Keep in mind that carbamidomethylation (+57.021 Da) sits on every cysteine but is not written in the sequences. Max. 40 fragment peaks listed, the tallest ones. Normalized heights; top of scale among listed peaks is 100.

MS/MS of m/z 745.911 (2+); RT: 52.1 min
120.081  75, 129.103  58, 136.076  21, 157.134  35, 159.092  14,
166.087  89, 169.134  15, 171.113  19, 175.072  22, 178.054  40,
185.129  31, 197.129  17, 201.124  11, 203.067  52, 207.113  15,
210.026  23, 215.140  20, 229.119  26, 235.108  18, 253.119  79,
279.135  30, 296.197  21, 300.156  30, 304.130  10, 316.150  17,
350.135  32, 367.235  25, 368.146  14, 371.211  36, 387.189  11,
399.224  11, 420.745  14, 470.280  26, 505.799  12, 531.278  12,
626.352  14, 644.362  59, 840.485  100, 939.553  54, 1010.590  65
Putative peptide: KTVSDLPVVAIDSF
Posterior probability: 0.99
Modified residues: none | Chemical formula: C68H111N15O22 | Calculated monoisotopic mass: 1489.8028 Da | Matched intensity: 82% | Neutral mass: 1489.807 Da | Residues the ladder does not order: K1-D5
Labelled peaks:
  840.485 b8
  166.087 y1
  253.119 y2
  120.081 Imm-F
  1010.590 b10
  644.362 b6
  939.553 b9
  203.067 int(SD)
  371.211 b7++
  157.134 int(AI-CO)
  350.135 y3-H2O
  185.129 int(AI)
  300.156 int(AID)
  229.119 int(DL)
  470.280 b9++
  367.235 int(PVVA)
  175.072 int(SD-CO)
  296.197 int(PVV)
  171.113 int(VA)
  235.108 y2-H2O
  197.129 int(PV)
  316.150 int(SDL)
  169.134 int(PV-CO)
  626.352 b6-H2O
  420.745 b8++
  368.146 y3
  531.278 b5
  505.799 b10++
  201.124 int(TV)
  399.224 b4-NH3
  387.189 int(AIDS)

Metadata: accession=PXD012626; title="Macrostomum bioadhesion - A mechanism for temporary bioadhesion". Sample from Macrostomum lignano. The peptides come from proteins digested with Lys-N. Which instrument and fragmentation? Q Exactive and HCD.